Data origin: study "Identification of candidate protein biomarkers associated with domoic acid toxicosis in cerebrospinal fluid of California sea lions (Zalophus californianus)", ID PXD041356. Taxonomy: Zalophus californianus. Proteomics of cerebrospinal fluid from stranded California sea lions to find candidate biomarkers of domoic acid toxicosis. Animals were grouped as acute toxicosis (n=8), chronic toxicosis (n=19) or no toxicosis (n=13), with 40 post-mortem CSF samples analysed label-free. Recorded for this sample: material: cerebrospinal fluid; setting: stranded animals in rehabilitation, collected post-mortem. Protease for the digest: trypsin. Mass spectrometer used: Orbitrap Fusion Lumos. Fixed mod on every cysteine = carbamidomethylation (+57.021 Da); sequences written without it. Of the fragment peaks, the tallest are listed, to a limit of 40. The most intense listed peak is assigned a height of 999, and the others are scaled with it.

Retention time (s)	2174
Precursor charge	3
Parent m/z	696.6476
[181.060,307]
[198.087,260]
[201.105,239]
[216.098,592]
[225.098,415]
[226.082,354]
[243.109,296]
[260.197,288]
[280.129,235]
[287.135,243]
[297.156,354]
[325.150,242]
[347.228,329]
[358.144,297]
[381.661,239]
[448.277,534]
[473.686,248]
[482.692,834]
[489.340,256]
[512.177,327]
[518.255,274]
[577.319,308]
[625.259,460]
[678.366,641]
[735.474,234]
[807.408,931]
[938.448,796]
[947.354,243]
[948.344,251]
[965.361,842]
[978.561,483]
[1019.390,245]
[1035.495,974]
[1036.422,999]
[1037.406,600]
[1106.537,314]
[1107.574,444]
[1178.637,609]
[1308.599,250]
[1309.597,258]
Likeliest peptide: QNVEGDHSDAPMETETSLK (confident, 99%)
Calculated mass: 2086.9113 Da
Error: +4.6 ppm
Explained intensity: 58%
Observed mass: 2086.921 Da
Stretches of unproven order: Q1-N2, V3-H7, S8-D9, L18-K19
Labelled peaks: b2-H2O = 225.098 | b2-NH3 = 226.082 | b2 = 243.109 | y2 = 260.197 | b3-NH3 = 325.150 | y3 = 347.228 | PME internal = 358.144 | b7-H2O^2+ = 381.661 | y4 = 448.277 | b9-H2O^2+ = 482.692 | y9^2+ = 518.255 | y5 = 577.319 | b6-H2O = 625.259 | y6 = 678.366 | y7 = 807.408 | y8 = 938.448 | b9-NH3 = 965.361 | y9 = 1035.495 | y10 = 1106.537 | y12 = 1308.599 | y12 isotope = 1309.597
Another precursor seems to contribute: TNAENEFVTIKK, 2+, precursor 697.37. Ions: b2 = 216.098 | b3 = 287.135 | y4 = 489.340 | y6 = 735.474 | y8 = 978.561 | y10 = 1178.637